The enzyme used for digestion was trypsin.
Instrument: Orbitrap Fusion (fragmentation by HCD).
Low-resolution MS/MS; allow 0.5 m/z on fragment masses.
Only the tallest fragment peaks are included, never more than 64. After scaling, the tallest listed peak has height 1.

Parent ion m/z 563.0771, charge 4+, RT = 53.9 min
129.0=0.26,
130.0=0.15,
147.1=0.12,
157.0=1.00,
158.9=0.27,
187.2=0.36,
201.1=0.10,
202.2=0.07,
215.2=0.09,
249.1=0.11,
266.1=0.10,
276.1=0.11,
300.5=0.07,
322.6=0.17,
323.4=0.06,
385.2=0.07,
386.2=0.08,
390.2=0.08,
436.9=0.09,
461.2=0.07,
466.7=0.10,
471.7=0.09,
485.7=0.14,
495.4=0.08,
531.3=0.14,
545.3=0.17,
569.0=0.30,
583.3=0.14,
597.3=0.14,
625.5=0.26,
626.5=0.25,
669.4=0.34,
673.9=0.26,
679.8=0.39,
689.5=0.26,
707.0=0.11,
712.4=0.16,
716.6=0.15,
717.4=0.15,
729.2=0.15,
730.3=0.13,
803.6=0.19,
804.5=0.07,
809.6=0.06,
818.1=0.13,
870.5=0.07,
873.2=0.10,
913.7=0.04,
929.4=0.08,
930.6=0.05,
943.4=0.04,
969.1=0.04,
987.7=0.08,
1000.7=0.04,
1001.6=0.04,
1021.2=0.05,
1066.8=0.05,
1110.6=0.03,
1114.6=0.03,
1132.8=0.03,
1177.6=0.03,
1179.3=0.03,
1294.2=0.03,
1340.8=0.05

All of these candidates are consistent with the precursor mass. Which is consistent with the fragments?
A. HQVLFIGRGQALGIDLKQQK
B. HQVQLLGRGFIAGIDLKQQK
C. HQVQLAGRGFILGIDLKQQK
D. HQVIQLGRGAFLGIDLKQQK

Which one? B, HQVQLLGRGFIAGIDLKQQK.

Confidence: almost certain, 99%
Assignments:
569.0  b10++
129.0  y1-H2O
689.5  b13++
625.5  b11++
803.6  b15++
322.6  y5++
531.3  y4
147.1  y1
249.1  b2-NH3
266.1  b2
466.7  b8++
436.9  y7++
386.2  y3-NH3
929.4  y8
495.4  b9++
385.2  y3-H2O
930.6  y8 isotope
1000.7  y9
943.4  y17++